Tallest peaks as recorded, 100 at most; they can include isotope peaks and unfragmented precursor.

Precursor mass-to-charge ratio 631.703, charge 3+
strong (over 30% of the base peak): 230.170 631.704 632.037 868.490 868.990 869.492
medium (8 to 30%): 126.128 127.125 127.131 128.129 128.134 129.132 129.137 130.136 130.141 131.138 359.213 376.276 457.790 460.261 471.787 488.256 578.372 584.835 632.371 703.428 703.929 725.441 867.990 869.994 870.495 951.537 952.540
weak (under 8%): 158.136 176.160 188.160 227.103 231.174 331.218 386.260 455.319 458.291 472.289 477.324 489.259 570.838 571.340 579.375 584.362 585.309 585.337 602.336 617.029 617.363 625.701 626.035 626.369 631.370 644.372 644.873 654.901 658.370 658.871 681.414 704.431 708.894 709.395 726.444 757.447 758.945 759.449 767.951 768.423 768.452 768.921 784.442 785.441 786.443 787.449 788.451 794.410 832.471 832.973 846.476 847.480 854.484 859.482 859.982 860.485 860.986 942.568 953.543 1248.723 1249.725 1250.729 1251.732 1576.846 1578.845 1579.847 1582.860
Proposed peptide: (tmt)-EEPK(tmt)PEFTTK(tmt)
Reliability: 99%
Backbone bonds with an ion: 9 of 9
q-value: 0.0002
Source protein: Sarcomere length short, isoform B (sals, Q9VGN4)
Location: 325-334
Observed mass: 1892.087 Da
Residues the ladder does not order: none
Peak assignments: 126.128 is reporter ion, 127.125 is reporter ion, 127.131 is reporter ion, 128.129 is reporter ion, 128.134 is reporter ion, 129.132 is reporter ion, 129.137 is reporter ion, 130.136 is reporter ion, 130.141 is reporter ion, 131.138 is reporter ion, 227.103 is internal EP, 230.170 is tag ion, 231.174 is tag ion isotope, 331.218 is a1, 359.213 is b1, 376.276 is y1, 455.319 is internal PK(tmt), 460.261 is a2, 471.787 is b4^2, 472.289 is b4^2 isotope, 477.324 is y2, 488.256 is b2, 489.259 is b2 isotope, 578.372 is y3, 579.375 is y3 isotope, 584.362 is internal EPK(tmt), 584.835 is b6^2, 585.309 is b3, 585.337 is b6^2 isotope, 625.701 is parent-H2O^3, 626.035 is parent-H2O^3 isotope, 626.369 is parent-H2O^3 2nd isotope, 631.704 is parent^3, 632.037 is parent^3 isotope, 632.371 is parent^3 2nd isotope, 654.901 is y7^2, 658.370 is b7^2, 658.871 is b7^2 isotope, 681.414 is internal EPK(tmt)P, 703.428 is y8^2, 703.929 is y8^2 isotope, 704.431 is y8^2 2nd isotope, 708.894 is b8^2, 709.395 is b8^2 isotope, 725.441 is y4, 726.444 is y4 isotope, 758.945 is y9-H2O^2, 759.449 is y9-H2O^2 isotope, 767.951 is y9^2, 768.452 is y9^2 isotope, 854.484 is y5, 942.568 is b4, 951.537 is y6, 952.540 is y6 isotope, 953.543 is y6 2nd isotope

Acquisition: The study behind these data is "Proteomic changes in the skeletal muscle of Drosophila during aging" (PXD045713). Organism(s): Drosophila melanogaster. Protease for the digest: trypsin. MS/MS on Orbitrap Fusion, fragmentation by HCD.